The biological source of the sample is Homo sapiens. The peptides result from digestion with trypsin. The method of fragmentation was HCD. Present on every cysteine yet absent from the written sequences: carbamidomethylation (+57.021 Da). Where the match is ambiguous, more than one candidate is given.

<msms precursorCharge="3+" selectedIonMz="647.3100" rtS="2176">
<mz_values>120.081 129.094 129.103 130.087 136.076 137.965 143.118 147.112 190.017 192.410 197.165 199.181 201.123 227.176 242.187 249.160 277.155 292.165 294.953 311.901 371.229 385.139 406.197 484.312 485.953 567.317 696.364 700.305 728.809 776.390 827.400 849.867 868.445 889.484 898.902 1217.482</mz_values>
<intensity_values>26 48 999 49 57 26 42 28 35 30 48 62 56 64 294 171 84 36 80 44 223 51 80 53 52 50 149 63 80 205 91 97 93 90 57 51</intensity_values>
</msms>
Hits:
1) LKEIGPDDMNMEEYKK (99%)
Modified residues: none; Monoisotopic mass: 1938.9067 Da; Explained intensity: 63%; Cleavages seen: 9 of 15; Taxon: Homo sapiens
Peaks accounted for: y1-H2O = 129.103; b2 = 242.187; b3 = 371.229; y5 = 696.364; y14++ = 849.867; b8 = 868.445; y6 = 827.400; y12++ = 728.809; y11++ = 700.305; imm(Y) = 136.076; b4 = 484.312; internal GPDD = 385.139; y4 = 567.317; y1-NH3 = 130.087; y1 = 147.112